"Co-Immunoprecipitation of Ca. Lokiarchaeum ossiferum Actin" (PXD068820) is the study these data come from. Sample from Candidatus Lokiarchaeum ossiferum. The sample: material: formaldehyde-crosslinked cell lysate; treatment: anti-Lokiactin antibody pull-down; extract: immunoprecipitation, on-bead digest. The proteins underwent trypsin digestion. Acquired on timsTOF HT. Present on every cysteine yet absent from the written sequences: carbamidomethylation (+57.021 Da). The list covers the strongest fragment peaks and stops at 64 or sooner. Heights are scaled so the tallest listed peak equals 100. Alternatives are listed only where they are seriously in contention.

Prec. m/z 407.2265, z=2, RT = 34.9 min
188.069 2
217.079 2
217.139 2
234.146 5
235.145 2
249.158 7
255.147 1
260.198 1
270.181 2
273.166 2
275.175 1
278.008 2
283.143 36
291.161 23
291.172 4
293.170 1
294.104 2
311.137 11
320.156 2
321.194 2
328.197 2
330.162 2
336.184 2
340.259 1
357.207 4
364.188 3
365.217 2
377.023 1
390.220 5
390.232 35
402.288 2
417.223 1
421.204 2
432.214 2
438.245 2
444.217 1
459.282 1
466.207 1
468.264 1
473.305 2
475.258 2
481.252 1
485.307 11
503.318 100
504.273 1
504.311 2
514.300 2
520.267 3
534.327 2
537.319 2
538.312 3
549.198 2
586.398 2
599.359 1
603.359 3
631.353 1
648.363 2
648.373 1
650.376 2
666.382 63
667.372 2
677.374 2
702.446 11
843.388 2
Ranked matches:
- FYLVGSK (99%)
Monoisotopic mass: 812.4432 Da | Explained intensity: 71% | Bond coverage: 5 of 6 | Organism: Candidatus Lokiarchaeum | Stretches of unproven order: S6-K7
Matched peaks: y2 234.146, internal-LVG 270.181, a2 283.143, y3 291.161, b2 311.137, y4 390.232, y5-18 485.307, y5 503.318, y6-18 648.373, y6 666.382